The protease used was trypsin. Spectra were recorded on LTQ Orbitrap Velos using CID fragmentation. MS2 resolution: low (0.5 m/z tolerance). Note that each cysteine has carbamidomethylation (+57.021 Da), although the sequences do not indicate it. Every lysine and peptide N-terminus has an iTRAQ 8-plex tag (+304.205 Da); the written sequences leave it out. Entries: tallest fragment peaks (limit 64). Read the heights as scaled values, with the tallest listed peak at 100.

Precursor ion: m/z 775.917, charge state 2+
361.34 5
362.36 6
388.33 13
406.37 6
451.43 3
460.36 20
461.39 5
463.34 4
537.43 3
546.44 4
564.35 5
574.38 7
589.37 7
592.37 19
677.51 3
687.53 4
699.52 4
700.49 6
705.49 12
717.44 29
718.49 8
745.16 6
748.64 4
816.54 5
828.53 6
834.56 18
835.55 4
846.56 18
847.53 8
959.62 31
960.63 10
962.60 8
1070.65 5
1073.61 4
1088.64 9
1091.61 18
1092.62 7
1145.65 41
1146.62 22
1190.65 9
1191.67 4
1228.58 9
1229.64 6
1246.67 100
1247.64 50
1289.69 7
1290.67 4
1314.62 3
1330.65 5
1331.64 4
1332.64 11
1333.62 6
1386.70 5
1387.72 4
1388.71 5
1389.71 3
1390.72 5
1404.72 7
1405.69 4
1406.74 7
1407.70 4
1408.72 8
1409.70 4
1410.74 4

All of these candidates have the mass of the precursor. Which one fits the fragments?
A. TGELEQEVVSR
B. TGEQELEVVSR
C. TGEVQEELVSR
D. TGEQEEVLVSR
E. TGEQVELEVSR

A, which is TGELEQEVVSR. b and y ions with a match: 17 for A, 13 for B, 9 for C, 9 for D and 9 for E.

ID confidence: 0.99
Assignments:
mz,ion
1145.65,y10
959.62,y8
717.44,y6
1146.62,y10+i
460.36,y4
592.37,b3
1091.61,b7
834.56,b5
846.56,y7
705.49,b4
960.63,y8+i
1088.64,y9
1190.65,b8
962.60,b6
847.53,y7+i
718.49,y6+i
574.38,b3-18
1289.69,b9
1092.62,b7+i
589.37,y5
406.37,b1
828.53,y7-18
700.49,y6-17
361.34,y3
564.35,a3
1070.65,y9-18
816.54,b5-18
461.39,y4+i
463.34,b2
1073.61,b7-18
687.53,b4-18
835.55,b5+i
699.52,y6-18
1191.67,b8+i
1290.67,b9+i
677.51,a4